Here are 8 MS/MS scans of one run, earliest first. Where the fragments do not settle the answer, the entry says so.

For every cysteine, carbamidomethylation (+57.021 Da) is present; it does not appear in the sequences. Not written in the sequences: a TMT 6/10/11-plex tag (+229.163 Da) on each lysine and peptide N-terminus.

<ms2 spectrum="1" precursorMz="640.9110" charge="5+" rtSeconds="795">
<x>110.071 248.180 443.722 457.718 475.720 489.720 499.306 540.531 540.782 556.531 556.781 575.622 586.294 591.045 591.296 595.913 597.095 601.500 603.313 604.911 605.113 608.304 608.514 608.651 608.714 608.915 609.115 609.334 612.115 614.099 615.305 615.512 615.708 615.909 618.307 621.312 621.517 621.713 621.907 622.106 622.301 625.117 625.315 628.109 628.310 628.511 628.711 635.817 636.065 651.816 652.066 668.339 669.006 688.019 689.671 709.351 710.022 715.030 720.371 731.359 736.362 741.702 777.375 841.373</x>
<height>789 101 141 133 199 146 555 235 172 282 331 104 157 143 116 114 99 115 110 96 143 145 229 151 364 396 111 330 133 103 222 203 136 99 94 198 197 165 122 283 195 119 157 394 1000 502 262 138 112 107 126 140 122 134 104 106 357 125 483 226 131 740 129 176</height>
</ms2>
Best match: unassigned

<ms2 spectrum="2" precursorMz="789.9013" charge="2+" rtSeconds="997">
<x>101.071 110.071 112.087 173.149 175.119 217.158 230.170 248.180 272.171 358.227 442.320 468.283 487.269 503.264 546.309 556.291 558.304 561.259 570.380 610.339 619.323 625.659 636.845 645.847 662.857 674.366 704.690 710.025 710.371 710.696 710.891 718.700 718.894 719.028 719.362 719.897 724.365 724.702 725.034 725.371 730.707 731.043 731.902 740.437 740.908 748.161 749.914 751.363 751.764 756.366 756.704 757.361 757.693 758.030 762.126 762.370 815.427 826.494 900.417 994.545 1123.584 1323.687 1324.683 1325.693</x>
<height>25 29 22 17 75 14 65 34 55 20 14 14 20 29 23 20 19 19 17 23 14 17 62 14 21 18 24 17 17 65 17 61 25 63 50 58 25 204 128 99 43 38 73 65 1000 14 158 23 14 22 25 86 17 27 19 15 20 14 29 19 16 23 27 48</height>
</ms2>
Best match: QES[+79.9663]YTKER - 0.70 / QESYT[+79.9663]KER - 0.05
These differ only in where the modification sits.
Assignments for the first candidate:
740.908  parent-H3PO4(2+)
175.119  y1
230.170  intact tag
719.362  b4-H3PO4
101.071  Q immonium
112.087  R-NH3 immonium
487.269  b2
556.291  b3-H3PO4
358.227  b1
994.545  y6-H3PO4
1123.584  y7-H3PO4

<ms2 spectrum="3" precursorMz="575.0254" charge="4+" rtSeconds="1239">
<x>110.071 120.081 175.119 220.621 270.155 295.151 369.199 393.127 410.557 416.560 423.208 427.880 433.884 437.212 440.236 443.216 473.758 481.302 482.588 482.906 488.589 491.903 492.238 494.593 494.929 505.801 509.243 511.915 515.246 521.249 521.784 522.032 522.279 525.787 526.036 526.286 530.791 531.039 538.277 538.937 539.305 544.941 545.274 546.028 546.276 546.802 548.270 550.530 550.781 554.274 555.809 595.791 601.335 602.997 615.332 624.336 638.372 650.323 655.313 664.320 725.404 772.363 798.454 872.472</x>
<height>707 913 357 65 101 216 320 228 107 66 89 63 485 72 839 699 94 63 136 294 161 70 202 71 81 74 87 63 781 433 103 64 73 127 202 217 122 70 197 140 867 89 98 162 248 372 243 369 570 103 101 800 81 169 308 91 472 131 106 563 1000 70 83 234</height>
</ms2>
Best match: no reliable match

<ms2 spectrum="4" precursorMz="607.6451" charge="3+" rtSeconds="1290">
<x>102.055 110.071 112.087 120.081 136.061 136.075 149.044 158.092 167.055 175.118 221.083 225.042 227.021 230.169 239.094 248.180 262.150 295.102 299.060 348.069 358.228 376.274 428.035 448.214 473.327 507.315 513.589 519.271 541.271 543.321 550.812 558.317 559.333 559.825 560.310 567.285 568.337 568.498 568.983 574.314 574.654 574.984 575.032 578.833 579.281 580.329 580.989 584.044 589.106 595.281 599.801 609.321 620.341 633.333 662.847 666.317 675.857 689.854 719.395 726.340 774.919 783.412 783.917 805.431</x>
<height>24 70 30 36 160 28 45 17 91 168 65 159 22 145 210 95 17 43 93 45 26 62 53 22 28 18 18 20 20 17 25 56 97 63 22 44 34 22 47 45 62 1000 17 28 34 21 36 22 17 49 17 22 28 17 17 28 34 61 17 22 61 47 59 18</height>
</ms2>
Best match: QLSNQTVRPPS[+79.9663]ER - 0.30
Assignments:
574.984  parent-H3PO4(3+)
175.118  y1
230.169  intact tag
774.919  b12-H3PO4(2+)
783.412  b5-NH3
567.285  y5-H3PO4
112.087  R-NH3 immonium
578.833  b8(2+)
358.228  b1
102.055  E immonium
158.092  y1-NH3

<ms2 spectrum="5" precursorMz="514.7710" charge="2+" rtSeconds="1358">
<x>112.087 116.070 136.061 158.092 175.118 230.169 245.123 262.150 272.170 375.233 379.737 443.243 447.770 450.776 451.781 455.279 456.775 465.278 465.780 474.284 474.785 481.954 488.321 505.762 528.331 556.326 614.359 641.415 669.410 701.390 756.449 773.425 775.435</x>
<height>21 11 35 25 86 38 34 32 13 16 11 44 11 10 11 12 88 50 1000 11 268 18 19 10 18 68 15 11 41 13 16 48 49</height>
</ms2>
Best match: SGS[+79.9663]ILSR - 0.65 / S[+79.9663]GSILSR - 0.30
These differ only in where the modification sits.
Species: Danio rerio
Assignments for the first candidate:
465.780  parent-H3PO4(2+)
175.118  y1
556.326  b4-H3PO4
443.243  b3-H3PO4
669.410  b5-H3PO4
230.169  intact tag
245.123  y2-NH3
262.150  y2
158.092  y1-NH3
112.087  R-NH3 immonium
488.321  y4
756.449  b6-H3PO4
375.233  y3
614.359  y6-H3PO4
505.762  parent-H2O(2+)

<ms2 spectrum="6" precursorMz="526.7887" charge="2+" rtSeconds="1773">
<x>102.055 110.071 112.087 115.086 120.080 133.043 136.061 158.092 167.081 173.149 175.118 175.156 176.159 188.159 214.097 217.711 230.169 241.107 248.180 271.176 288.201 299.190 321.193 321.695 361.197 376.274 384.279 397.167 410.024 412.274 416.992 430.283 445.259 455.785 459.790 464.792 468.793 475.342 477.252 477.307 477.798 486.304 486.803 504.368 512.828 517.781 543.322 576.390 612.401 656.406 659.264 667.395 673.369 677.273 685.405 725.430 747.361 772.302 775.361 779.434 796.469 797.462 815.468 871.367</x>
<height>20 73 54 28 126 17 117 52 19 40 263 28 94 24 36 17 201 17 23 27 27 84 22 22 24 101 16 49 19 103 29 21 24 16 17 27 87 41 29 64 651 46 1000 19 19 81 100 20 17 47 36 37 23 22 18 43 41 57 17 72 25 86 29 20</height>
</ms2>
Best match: S[+79.9663]LPGTLR - 0.60 / S[+79.9663]LPGTIR - 0.10
These differ only by I and L, which have the same mass.
Assignments for the first candidate:
477.798  parent-H3PO4(2+)
175.118  y1
230.169  intact tag
412.274  b2-H3PO4
543.322  y5
517.781  parent-H2O(2+)
112.087  R-NH3 immonium
158.092  y1-NH3
397.167  b1
656.406  y6
747.361  b5-H2O
667.395  b5-H3PO4
288.201  y2
271.176  y2-NH3

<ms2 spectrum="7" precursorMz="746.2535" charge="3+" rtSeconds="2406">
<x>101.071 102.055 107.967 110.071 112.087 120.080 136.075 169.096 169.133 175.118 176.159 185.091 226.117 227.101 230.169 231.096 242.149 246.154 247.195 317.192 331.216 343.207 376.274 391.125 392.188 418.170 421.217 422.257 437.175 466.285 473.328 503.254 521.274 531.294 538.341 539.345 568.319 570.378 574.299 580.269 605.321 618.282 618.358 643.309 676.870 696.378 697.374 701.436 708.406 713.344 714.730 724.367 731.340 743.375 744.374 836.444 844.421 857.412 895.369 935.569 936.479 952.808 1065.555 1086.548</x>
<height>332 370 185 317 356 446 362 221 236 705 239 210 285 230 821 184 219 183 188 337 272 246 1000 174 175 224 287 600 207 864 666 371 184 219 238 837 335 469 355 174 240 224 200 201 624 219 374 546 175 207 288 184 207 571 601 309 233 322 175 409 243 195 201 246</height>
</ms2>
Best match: no confident match

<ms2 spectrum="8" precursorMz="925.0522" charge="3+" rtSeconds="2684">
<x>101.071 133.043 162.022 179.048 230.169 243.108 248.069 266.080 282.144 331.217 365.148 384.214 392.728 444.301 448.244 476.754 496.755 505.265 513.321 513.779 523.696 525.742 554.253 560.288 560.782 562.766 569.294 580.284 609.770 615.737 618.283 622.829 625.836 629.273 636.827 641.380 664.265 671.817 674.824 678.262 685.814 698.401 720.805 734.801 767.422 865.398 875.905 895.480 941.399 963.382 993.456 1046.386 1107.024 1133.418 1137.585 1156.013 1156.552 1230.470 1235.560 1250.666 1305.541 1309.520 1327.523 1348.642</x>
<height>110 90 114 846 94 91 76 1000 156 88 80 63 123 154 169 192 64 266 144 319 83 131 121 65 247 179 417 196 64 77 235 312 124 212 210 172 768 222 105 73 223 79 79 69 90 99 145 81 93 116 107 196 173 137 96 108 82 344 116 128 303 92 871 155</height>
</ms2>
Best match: none found

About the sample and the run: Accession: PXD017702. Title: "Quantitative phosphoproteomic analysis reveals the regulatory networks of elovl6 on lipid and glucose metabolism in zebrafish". The biological source of the sample is Danio rerio. Conditions of this sample: material: liver; extract: IMAC phosphopeptide enrichment; tmt mix: wild type and elovl6 knockout livers. The proteins underwent trypsin digestion. Acquired on Q Exactive Plus with HCD.